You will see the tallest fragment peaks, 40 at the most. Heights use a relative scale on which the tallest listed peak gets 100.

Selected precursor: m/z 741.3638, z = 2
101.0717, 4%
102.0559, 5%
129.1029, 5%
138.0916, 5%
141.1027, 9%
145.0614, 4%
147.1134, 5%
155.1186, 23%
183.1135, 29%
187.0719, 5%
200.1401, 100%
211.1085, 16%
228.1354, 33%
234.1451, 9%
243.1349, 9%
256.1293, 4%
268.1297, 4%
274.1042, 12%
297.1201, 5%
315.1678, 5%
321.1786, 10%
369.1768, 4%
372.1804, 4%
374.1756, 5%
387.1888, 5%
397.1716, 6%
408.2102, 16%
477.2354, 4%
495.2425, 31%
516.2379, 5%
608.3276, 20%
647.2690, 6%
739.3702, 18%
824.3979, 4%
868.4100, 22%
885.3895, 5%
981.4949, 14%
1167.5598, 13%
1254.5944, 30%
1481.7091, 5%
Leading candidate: NLSGEIEMLSSSSK
Confidence: almost certain
PTMs: none
Chemical formula: C60H104N16O25S
Calculated monoisotopic mass: 1480.7079 Da
Share of listed intensity explained: 77%
Bond coverage: 11 of 13
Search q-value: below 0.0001
Source protein: Methyl-accepting chemotaxis protein (HMPREF9195_00703, A0AA87TFD2)
Measured neutral mass: 1480.713 Da
Residues whose order the peaks leave open: N1-L2, G4-E5
Interpreted peaks:
147.11: y1
234.15: y2
321.18: y3
408.21: y4
495.24: y5
608.33: y6
739.37: y7
868.41: y8
981.49: y9
1167.56: y11
1254.59: y12
228.14: b2
315.17: b3
129.10: y1-H2O
477.24: y5-H2O
211.11: b2-NH3
200.14: a2
145.06: internal SG
187.07: internal GE
243.13: internal EI
274.10: internal SGE
372.18: internal EIE
374.18: internal IEM
387.19: internal LSGE
102.06: imm. E

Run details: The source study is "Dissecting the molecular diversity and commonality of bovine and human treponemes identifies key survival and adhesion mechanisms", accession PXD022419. Experimental condition: material: cell pellet. enzyme=trypsin. What were the spectra measured on? Q Exactive.